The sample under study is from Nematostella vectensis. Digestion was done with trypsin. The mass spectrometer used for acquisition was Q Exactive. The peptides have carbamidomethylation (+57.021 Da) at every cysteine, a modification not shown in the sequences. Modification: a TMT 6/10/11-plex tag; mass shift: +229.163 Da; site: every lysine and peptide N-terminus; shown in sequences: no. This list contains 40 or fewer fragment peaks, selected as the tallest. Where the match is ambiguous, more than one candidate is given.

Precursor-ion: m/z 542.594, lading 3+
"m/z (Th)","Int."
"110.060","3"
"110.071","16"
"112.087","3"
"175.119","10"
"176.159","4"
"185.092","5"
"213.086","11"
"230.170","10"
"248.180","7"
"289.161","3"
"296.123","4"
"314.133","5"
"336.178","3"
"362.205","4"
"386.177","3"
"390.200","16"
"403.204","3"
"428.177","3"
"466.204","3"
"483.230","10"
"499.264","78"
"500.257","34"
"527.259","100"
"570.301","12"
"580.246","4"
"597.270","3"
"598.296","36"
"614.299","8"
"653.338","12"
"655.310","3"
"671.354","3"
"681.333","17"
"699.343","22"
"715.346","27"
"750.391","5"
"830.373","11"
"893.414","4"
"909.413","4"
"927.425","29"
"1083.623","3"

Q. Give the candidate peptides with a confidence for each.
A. CHATPDTNPNNR, 99%

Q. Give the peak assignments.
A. {"immonium H": 110.07, "immonium R-NH3": 112.09, "y_1": 175.12, "internal PD-CO": 185.09, "internal PD": 213.09, "tag ion": 230.17, "y_2": 289.16, "internal TPD-H2O": 296.12, "internal TPD": 314.13, "a_1": 362.21, "y_3-NH3": 386.18, "b_1": 390.20, "y_3": 403.20, "internal PDTN": 428.18, "y_4-NH3": 483.23, "a_2": 499.26, "y_4": 500.26, "b_2": 527.26, "a_3": 570.30, "y_5-NH3": 597.27, "b_3": 598.30, "y_5": 614.30, "b_4-H2O": 681.33, "b_4": 699.34, "y_6": 715.35, "y_7": 830.37, "b_6-H2O": 893.41, "y_8-H2O": 909.41, "y_8": 927.43}

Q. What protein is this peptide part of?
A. Uncharacterized protein (NEMVEDRAFT_v1g238064, A7RGF1), residues 356 to 367.